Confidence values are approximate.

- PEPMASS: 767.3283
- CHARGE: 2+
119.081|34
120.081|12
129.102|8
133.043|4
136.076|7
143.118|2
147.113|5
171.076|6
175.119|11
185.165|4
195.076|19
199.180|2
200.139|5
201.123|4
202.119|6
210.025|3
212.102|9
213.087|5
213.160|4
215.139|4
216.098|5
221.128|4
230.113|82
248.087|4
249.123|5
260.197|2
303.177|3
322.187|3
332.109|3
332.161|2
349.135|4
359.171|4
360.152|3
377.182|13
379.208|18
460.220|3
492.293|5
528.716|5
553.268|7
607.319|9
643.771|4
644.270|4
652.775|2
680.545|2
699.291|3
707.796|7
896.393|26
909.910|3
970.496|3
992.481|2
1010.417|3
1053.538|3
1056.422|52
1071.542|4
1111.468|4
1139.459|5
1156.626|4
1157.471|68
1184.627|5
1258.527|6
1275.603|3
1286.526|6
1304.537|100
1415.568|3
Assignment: TQFTC[Carbamidomethyl]EC[Carbamidomethyl]S[Formyl]IGFR
Chance of being right: 90%
Not ruled out: none found
Modified residues: carbamidomethylation on C5, carbamidomethylation on C7 and formylation on S8
Bond coverage: 9 of 11
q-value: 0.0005
Taxon: Homo sapiens
Residues whose order the peaks leave open: T1-Q2, E6-C7
Peak assignments: 175.119 -> y1 +R; 322.187 -> y2 +F; 379.208 -> y3 +G; 492.293 -> y4 +I; 607.319 -> y5 +S[Formyl]; 896.393 -> y7 +EC[Carbamidomethyl]; 1056.422 -> y8 +C[Carbamidomethyl]; 528.716 -> y8^2+; 1157.471 -> y9 +T; 1304.537 -> y10 +F; 652.775 -> y10^2+; 230.113 -> b2 +TQ; 377.182 -> b3 +F; 1139.459 -> y9-18; 1286.526 -> y10-18; 643.771 -> y10-18^2+; 1415.568 -> y11-17; 707.796 -> y11-18^2+; 212.102 -> b2-18; 213.087 -> b2-17; 359.171 -> b3-18; 360.152 -> b3-17; 460.220 -> b4-18; 202.119 -> a2; 221.128 -> FT-28 internal; 249.123 -> FT internal; 120.081 -> imm F; 133.043 -> imm C(cam); 644.270 -> y10-18^2+ isotope

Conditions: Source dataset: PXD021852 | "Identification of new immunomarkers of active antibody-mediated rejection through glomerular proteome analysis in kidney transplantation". Sample source (organism): Homo sapiens. The sample: material: laser-microdissected glomeruli from FFPE kidney allograft biopsy. Protease: trypsin. The instrument in this experiment was Orbitrap Fusion Lumos.